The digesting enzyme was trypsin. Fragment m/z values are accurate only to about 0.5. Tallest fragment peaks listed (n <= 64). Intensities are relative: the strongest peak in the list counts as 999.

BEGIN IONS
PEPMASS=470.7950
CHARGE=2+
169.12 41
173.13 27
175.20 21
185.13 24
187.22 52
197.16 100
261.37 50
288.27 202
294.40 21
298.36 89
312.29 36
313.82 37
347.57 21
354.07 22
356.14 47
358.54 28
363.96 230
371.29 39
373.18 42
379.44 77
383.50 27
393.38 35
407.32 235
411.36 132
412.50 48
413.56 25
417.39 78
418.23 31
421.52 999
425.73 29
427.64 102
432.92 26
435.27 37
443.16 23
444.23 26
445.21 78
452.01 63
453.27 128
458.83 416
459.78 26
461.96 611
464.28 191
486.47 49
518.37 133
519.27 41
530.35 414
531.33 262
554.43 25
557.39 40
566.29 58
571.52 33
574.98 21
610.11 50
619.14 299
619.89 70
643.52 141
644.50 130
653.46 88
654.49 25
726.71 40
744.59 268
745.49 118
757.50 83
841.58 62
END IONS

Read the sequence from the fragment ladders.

The 2+ precursor ion, m/z 470.7950, has neutral mass 939.575 Da.

y ions in order from the C-terminus, measured from water plus a proton (19.018):
y1 175.20: +156.18 = R
y2 288.27: +113.07 = L/I
y3 417.39: +129.12 = E
y4 530.35: +112.96 = L/I
y5 643.52: +113.17 = L/I
y6 744.59: +101.07 = T
y7 841.58: +96.99 = P
Difference between MH+ and the last y ion: 99.00 = V

Beginning at a proton (1.007), read the b ions from the N-terminus:
b2 197.16: +196.15 = a gap that may be P + V (this step gives no order)
b3 298.36: +101.20 = T
b4 411.36: +113.00 = L/I
b6 653.46: +242.10 = a gap that may be E + L/I, or K/Q + N (this step gives no order)
End of the b ladder to MH+ - H2O: 269.11 = a gap that may be L/I + R (this step gives no order)

Match: VPTIIELR, calculated mass 939.575 Da. Note that the steps do not separate L from I.

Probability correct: 99%
Fragment assignments: y(1) = 175.20; y(2) = 288.27; y(3) = 417.39; y(4) = 530.35; y(5) = 643.52; y(6) = 744.59; y(7) = 841.58; y(7)^2 = 421.52; b(2) = 197.16; b(3) = 298.36; b(4) = 411.36; b(6) = 653.46; y(6)-H2O^2 = 363.96; b(4)-H2O = 393.38; a(2) = 169.12; p-H2O^2 = 461.96; b(4)+i = 412.50; y(3)+i = 418.23; b(6)+i = 654.49; y(6)+i = 745.49